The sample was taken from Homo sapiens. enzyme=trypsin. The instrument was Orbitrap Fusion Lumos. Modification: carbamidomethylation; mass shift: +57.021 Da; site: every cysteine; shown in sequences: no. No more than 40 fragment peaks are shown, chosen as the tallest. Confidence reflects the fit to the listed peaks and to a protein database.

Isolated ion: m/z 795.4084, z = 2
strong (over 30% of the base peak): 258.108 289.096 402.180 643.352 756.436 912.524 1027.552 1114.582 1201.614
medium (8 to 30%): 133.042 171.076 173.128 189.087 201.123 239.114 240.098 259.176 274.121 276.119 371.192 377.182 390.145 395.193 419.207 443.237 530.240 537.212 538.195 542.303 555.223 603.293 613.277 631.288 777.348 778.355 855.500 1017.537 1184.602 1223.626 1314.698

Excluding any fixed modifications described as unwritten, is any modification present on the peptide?
None to report.

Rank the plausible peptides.
TSSLSSDGVLTVNGPR
Confidence: confident, 99%

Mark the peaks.
1201.614: y12
756.436: y7
1114.582: y11
912.524: y9
258.108: b3-H2O
1027.552: y10
643.352: y6
443.237: y4
542.303: y5
173.128: internal-SL-CO
855.500: y8
371.192: b4-H2O
276.119: b3
189.087: b2
1314.698: y13
171.076: b2-H2O
201.123: internal-SL